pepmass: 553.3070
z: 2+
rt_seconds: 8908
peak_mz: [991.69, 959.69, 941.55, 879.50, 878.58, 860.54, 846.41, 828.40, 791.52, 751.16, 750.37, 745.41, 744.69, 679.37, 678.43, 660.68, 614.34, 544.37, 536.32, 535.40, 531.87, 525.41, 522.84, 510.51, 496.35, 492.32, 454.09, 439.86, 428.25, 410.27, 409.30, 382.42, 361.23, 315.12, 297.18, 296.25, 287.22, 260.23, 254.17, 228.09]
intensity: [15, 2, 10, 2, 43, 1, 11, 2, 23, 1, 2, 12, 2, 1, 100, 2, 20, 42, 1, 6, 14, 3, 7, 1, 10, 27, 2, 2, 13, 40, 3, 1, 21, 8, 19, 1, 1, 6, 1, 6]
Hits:
- (+43.01)-ALSIWMTLK [fairly high]
Modifications: carbamylation on the N-terminus | Formula: C51H84N12O13S | Calculated monoisotopic mass: 1104.6002 Da | Matched intensity: 90% | Bond coverage: 7 of 8 | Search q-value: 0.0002 | Protein match: Catabolic NAD-specific glutamate dehydrogenase RocG (rocG, P39633) | Position in protein: 96-104 | Residues whose order the peaks leave open: L8-K9
Peaks accounted for:
228.09: b2
260.23: y2
287.22: a3
297.18: b3-H2O
315.12: b3
361.23: y3
410.27: b4-H2O
428.25: b4
439.86: y7 2+
492.32: y4
496.35: y8 2+
544.37: parent-H2O 2+
614.34: b5
678.43: y5
679.37: y5 M+1
745.41: b6
791.52: y6
828.40: b7-H2O
846.41: b7
860.54: y7-H2O
878.58: y7
879.50: y7 M+1
941.55: b8-H2O
991.69: y8

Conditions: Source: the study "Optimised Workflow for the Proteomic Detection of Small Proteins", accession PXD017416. Species sampled: Bacillus subtilis subsp. subtilis str. 168. Experimental condition: strain: 168 trp+; material: cells; extract: Lys-C digest; method: LTQ Orbitrap Elite, CID. Tandem mass spectra were obtained by CID. Fragment m/z values are accurate only to about 0.5.